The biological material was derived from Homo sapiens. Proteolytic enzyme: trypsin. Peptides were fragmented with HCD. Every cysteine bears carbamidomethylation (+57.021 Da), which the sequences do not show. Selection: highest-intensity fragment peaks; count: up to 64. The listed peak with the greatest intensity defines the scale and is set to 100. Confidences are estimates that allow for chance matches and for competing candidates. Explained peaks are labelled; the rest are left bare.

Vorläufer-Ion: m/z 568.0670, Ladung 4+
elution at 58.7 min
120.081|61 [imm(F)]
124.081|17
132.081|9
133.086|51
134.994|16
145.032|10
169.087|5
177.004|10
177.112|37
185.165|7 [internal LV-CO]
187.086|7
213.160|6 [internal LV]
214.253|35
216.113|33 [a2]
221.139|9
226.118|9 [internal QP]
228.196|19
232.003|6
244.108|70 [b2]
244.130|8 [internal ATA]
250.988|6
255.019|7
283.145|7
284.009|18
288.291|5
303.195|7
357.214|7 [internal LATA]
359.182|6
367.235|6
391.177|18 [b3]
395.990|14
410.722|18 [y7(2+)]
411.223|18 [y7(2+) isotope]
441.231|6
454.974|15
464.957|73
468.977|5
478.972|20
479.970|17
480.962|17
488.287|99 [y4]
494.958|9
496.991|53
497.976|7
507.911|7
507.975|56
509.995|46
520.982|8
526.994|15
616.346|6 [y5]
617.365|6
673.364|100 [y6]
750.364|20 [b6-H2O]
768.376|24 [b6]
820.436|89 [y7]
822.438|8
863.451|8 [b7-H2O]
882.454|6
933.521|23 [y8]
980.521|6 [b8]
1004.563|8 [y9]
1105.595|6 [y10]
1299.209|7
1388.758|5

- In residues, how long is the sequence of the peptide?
  Residue count: 20.

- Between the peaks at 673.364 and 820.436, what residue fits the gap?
  Subtraction gives 147.072, which matches the residue mass of phenylalanine (F) (147.068).

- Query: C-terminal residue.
  K, lysine.

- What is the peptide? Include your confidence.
  GWFYTLLVLATALFGQPPFK
Reliability: very strong, 99%